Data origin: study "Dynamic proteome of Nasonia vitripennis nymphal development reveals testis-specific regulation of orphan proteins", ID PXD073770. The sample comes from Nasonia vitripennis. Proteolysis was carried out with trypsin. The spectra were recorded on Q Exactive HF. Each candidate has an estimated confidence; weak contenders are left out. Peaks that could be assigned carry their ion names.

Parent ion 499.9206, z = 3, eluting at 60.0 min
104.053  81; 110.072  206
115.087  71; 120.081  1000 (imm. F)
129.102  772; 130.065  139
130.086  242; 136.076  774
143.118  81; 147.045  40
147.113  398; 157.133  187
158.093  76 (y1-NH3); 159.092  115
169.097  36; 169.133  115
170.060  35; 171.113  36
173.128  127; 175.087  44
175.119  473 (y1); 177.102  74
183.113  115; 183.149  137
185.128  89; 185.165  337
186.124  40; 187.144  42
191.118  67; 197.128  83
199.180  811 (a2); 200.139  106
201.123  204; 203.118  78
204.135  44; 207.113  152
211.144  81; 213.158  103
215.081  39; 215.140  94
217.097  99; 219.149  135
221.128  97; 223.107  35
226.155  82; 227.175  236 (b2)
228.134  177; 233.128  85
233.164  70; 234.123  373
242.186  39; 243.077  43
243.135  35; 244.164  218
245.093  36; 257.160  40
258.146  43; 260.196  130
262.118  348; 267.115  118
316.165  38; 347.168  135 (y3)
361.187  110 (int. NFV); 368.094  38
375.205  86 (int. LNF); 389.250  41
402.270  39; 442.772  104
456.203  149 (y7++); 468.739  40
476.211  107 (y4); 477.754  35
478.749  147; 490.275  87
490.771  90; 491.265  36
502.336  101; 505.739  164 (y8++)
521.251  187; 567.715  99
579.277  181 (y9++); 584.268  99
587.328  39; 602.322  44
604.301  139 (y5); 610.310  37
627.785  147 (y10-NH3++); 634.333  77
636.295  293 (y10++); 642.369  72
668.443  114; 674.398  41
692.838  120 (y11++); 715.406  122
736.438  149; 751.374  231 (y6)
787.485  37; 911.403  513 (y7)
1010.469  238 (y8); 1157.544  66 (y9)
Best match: ILNFVC[Carbamidomethyl]FKEGDR (confidence 99%)
PTMs: carbamidomethylation on C6
Chemical formula: C67H104N18O19S
Calculated monoisotopic mass: 1496.7446 Da
Mass error: -3.1 ppm
Explained intensity: 36%
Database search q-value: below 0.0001
From protein: Uncharacterized protein (103316540, A0A7M7H654)
Protein's organism: Nasonia vitripennis
Observed mass: 1496.740 Da
Residues the ladder does not order: G10-D11